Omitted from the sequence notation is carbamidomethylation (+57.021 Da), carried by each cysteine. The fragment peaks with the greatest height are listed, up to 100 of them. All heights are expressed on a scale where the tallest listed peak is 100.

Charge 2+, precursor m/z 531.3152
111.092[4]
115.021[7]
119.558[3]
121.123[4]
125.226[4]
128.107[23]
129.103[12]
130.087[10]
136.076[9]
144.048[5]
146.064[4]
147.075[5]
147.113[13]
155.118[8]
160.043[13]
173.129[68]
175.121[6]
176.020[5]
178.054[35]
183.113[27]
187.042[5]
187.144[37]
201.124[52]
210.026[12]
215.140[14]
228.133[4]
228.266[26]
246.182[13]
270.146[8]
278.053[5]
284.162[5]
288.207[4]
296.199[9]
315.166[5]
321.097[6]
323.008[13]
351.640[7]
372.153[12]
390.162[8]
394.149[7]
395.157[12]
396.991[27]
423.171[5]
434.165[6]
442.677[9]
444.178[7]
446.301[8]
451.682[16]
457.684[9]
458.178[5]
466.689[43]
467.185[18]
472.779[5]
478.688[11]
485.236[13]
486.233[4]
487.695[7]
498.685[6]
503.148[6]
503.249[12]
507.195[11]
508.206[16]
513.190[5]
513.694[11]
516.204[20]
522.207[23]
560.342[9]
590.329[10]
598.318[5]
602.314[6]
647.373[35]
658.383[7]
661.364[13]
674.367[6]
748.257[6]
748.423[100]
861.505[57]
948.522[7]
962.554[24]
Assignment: VTITSNSIVK
Posterior probability: 99%
Elemental formula: C46H84N12O16
Theoretical neutral mass: 1060.6128 Da
Precursor mass error: +2.8 ppm
Explained intensity: 41%
Bond coverage: 8 of 9
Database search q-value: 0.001
Identified fragments:
129.103  y1-H2O+
130.087  y1-NH3+
147.113  y1+
173.129  a2+
183.113  b2-H2O+
201.124  b2+
246.182  y2+
296.199  b3-H2O+
315.166  int. NSI
390.162  int. TSNS
446.301  y4+
472.779  y9-H2O++
560.342  y5+
598.318  b6-H2O+
647.373  y6+
748.423  y7+
861.505  y8+
962.554  y9+

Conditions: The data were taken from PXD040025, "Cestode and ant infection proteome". The sample was prepared from Temnothorax nylanderi. Proteins were digested with trypsin. Note that the data were acquired on Q Exactive HF with HCD fragmentation.